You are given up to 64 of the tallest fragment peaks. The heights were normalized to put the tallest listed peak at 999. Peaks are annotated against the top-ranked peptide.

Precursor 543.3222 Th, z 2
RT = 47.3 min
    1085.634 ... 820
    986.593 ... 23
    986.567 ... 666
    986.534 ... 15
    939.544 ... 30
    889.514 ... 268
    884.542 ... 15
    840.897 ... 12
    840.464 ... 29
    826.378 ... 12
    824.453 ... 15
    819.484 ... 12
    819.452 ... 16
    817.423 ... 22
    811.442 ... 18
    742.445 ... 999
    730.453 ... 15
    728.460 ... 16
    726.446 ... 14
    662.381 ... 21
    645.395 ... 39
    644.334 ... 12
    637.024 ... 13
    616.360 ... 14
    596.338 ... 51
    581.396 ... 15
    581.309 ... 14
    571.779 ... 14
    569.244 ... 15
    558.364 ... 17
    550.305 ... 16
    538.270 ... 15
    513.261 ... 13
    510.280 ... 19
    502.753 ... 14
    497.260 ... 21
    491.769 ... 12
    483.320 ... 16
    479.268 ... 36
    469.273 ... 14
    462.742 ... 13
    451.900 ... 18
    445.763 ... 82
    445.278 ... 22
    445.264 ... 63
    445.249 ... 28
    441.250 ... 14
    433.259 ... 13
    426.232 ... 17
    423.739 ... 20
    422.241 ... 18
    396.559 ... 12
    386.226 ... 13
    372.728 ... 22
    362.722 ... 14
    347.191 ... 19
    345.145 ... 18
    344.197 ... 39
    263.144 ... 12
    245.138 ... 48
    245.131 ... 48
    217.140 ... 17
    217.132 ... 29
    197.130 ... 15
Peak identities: 445.278 is y4; 558.364 is y5 +L; 645.395 is y6 +S; 742.445 is y7 +P; 889.514 is y8 +F; 445.264 is y8^2; 986.567 is y9 +P; 197.130 is b2 +VP; 344.197 is b3 +F; 441.250 is b4 +P; 840.464 is b8; 939.544 is b9 +V; 362.722 is y7-H2O^2; 510.280 is b5-H2O; 1085.634 is p; 217.132 is int PF-CO; 245.131 is int PF; 445.249 is int FPSL; 596.338 is int PSLQAV
Call: VPFPSLQAVK
Match confidence: 0.99
Alternative assignments: -
PTMs: none
Elemental formula: C52H84N12O13
Precursor mass error: +1.6 ppm
Matched intensity: 80%
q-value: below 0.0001
Measured neutral mass: 1084.630 Da

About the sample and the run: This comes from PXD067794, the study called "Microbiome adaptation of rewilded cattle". The sample was obtained from Bos taurus. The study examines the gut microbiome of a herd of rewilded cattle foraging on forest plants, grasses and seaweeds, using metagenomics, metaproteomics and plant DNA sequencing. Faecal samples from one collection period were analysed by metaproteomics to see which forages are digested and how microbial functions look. Experimental condition: material: feces; setting: rewilded free-ranging herd, forest and coastal foraging; extract: microbial cell protein, in-gel tryptic digest. The digesting enzyme was trypsin. For these measurements the instrument was timsTOF Pro.